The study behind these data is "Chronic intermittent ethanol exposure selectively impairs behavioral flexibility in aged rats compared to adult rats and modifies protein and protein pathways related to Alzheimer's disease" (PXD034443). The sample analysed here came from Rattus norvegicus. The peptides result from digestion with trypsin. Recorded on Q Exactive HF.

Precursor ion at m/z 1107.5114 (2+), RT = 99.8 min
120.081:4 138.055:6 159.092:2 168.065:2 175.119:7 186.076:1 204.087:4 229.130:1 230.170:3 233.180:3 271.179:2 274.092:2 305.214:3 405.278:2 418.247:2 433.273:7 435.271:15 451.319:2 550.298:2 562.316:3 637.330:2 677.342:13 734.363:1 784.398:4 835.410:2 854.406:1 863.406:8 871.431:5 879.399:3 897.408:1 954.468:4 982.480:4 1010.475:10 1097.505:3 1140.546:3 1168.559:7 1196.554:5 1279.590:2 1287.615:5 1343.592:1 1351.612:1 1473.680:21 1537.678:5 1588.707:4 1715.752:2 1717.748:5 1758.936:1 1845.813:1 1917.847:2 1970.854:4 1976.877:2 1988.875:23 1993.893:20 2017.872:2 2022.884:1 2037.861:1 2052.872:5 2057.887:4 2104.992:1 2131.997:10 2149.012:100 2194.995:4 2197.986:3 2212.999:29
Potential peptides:
1. (+304.21)-QEDGEFWM(+15.99)SFSDFLR - almost certain
Modifications: a TMTpro tag on the N-terminus and oxidation on M8; Calculated monoisotopic mass: 2213.0060 Da; Share of listed intensity explained: 40%; Cleavages seen: 13 of 14; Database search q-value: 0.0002; Protein match: Calpain-2 catalytic subunit (Capn2, Q07009)
Annotation: 175.119 (y1+), 435.271 (y3+), 550.298 (y4+), 637.330 (y5+), 784.398 (y6+), 871.431 (y7+), 1351.612 (y10+), 1537.678 (y12+), 433.273 (b1+), 562.316 (b2+), 677.342 (b3+), 734.363 (b4+), 863.406 (b5+), 1010.475 (b6+), 1196.554 (b7+), 1343.592 (b8+), 271.179 (y2-NH3+), 418.247 (y3-NH3+), 854.406 (y7-NH3+), 954.468 (y8-CH4SO+), 1140.546 (y9-CH4SO+), 1287.615 (y10-CH4SO+), 1473.680 (y12-CH4SO+), 1588.707 (y13-CH4SO+), 1717.748 (y14-CH4SO+), 1279.590 (b8-CH4SO+), 1715.752 (b12-CH4SO+), 2022.884 (b14-NH3+), 405.278 (a1+), 835.410 (a5+), 982.480 (a6+), 1168.559 (a7+), 120.081 (imm. F), 159.092 (imm. W), 305.214 (tag ion)